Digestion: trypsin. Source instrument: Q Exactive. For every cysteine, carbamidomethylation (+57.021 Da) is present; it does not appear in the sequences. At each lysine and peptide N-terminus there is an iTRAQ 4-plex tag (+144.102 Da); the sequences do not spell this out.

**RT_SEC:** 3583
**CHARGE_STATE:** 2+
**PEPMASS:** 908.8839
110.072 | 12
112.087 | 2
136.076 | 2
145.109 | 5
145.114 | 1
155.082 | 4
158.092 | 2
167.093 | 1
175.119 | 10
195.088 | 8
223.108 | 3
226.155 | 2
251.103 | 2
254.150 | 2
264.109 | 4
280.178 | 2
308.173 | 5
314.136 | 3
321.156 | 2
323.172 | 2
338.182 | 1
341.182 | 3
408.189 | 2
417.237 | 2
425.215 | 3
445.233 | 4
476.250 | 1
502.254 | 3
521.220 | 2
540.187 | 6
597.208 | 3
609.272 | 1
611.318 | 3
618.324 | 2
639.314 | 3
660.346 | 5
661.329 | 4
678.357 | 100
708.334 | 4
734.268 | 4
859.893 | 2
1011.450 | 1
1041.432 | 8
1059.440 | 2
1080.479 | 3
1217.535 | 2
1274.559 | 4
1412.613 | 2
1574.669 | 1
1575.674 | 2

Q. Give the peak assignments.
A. 175.119 y1, 338.182 y2, 425.215 y3, 678.357 y6, 1011.450 y9, 308.173 b1, 445.233 b2, 502.254 b3, 639.314 b4, 158.092 y1-NH3, 321.156 y2-NH3, 408.189 y3-NH3, 660.346 y6-H2O, 661.329 y6-NH3, 1080.479 y10-H3PO4, 1217.535 y11-H3PO4, 609.272 y11-H3PO4²⁺, 1274.559 y12-H3PO4, 708.334 b5-H3PO4, 1041.432 b8-H3PO4, 521.220 b8-H3PO4²⁺, 280.178 a1, 417.237 a2, 611.318 a4, 859.893 prec-H3PO4²⁺, 155.082 internal PG, 167.093 internal HG-CO, 195.088 internal HG, 223.108 internal SY-CO, 251.103 internal SY, 254.150 internal PGV, 341.182 internal PGVS, 110.072 Imm-H, 112.087 Imm-R-NH3, 136.076 Imm-Y, 145.109 tag ion

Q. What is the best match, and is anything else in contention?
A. YHGHS(+79.97)MSDPGVSYR, strong

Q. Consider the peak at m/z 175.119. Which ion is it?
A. m/z 175.119, ion y1, the last residue (R), charge 1+.